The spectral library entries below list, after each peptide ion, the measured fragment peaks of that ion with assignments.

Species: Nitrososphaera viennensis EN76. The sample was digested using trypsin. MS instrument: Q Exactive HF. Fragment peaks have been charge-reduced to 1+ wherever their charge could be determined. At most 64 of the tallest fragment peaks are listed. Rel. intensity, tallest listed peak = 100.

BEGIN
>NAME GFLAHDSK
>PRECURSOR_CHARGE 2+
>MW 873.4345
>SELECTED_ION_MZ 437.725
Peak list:
70.066(3)
72.081(6)
74.061(23)
84.045(3)
84.081(15) = imm. K-NH3
86.097(68) = imm. L/I
98.984(2)
101.071(3)
101.108(2) = imm. K
110.072(15) = imm. H
120.081(39) = imm. F
129.102(18) = y1-H2O
130.086(6) = y1-NH3
131.082(7)
147.113(11) = y1
157.134(4) = int. LA-CO
158.964(3)
159.076(8)
173.128(4)
177.102(100) = a2
185.129(3) = int. LA
186.087(2)
201.123(2)
205.097(38) = b2
209.103(10) = int. AH
216.098(3)
216.134(4) = y2-H2O
230.114(3)
233.165(5)
234.145(34) = y2
243.619(4) = y4++
253.093(23) = int. HD
261.156(5)
273.160(3)
306.120(2)
318.181(12) = b3
322.187(8) = int. LAH
324.130(19) = int. AHD
340.125(3) = int. HDS
349.171(17) = y3
358.135(3)
366.177(2)
369.650(3)
411.162(5) = int. AHDS
413.233(2)
416.213(3)
447.256(2)
468.218(5) = y4-H2O
486.230(25) = y4
498.282(2)
524.248(5)
539.260(4) = y5-H2O
557.267(59) = y5
641.305(9) = b6
652.341(3) = y6-H2O
670.351(63) = y6
676.284(6)
718.307(2)
728.289(6)
736.318(8)
740.290(3)
758.299(19)
817.421(6) = y7
825.455(5)
END
Reliability: 0.99